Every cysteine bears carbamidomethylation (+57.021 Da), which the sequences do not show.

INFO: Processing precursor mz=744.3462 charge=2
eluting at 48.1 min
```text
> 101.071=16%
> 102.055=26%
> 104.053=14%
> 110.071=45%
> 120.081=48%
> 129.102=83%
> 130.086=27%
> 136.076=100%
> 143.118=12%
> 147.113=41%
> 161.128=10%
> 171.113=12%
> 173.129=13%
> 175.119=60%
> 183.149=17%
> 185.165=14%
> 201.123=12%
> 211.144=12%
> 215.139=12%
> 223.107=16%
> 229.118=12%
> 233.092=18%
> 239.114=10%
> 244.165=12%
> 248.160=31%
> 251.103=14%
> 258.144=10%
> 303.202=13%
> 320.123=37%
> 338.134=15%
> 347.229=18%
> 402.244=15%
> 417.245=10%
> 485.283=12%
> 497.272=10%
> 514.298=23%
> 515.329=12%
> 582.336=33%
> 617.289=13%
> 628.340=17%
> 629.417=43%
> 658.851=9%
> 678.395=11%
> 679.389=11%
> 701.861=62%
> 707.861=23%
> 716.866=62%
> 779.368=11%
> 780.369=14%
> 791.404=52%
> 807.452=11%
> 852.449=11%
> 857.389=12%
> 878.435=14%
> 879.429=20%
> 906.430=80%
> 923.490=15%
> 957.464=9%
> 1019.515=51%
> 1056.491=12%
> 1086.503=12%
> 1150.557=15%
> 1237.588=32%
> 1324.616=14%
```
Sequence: YSSMIDYNPLER
Probability correct: 0.99
Formula: C65H98N16O22S | Theoretical neutral mass: 1486.6762 Da | Precursor mass error: +1.1 ppm | Bonds covered: 10 of 11 | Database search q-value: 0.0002
Peak annotations: 175.12 y1 | 417.25 y3 | 514.30 y4 | 628.34 y5 | 791.40 y6 | 906.43 y7 | 1019.52 y8 | 1150.56 y9 | 1237.59 y10 | 1324.62 y11 | 251.10 b2 | 338.13 b3 | 497.27 y4-17 | 233.09 b2-18 | 320.12 b3-18 | 223.11 a2 | 102.06 imm E | 104.05 imm M | 136.08 imm Y

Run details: Proteolytic enzyme: trypsin. Acquisition instrument: Q Exactive HF-X.